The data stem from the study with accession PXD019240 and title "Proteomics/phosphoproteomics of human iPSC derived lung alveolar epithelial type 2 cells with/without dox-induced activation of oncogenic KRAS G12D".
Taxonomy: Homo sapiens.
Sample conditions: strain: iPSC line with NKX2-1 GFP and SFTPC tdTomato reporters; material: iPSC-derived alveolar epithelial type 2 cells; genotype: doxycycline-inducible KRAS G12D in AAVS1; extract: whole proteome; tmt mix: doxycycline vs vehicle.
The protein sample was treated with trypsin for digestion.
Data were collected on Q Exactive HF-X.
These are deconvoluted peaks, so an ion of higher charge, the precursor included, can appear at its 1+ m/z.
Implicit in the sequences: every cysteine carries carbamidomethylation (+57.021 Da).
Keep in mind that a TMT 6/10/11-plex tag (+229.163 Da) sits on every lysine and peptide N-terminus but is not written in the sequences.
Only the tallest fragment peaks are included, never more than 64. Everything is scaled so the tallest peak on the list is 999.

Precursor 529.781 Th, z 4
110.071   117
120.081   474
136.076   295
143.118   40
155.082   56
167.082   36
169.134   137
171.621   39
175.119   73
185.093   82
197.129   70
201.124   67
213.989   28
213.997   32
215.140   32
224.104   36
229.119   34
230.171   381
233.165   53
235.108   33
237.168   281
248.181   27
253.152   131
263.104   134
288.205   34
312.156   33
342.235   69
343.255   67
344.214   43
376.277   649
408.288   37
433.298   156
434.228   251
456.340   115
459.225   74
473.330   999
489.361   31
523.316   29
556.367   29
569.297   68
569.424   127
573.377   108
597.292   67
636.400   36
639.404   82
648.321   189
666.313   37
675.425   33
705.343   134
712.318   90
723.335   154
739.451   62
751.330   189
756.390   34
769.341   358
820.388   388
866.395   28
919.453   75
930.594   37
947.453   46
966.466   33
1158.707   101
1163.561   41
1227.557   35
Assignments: 376.277 y1 +K; 473.330 y2 +P; 237.168 y2^2; 675.425 y4 +TT; 434.228 b2 +GM(+15.99); 597.292 b3 +Y; 712.318 b4 +D; 769.341 b5 +G; 866.395 b6 +P; 1227.557 b9 +VFD; 556.367 y3-18; 648.321 b4-64; 705.343 b5-64; 751.330 b5-18; 947.453 b7-18; 1163.561 b9-64; 569.297 a3; 155.082 internal GP; 169.134 internal PV-28; 197.129 internal PV; 201.124 internal DL-28; 215.140 internal LT; 229.119 internal DL; 235.108 internal FD-28; 263.104 internal FD; 459.225 internal PVFD; 120.081 F immonium; 136.076 Y immonium; 230.171 whole tag
Best candidate: GM(+15.99)YDGPVFDLTTTPK [0.99]
Chemical formula: C90[13C]8H152N18[15N]2O29S | Monoisotopic mass: 2115.0964 Da | Bond coverage: 9 of 14 | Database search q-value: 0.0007 | Protein: Dihydropyrimidinase-related protein 3 (DPYSL3, Q14195)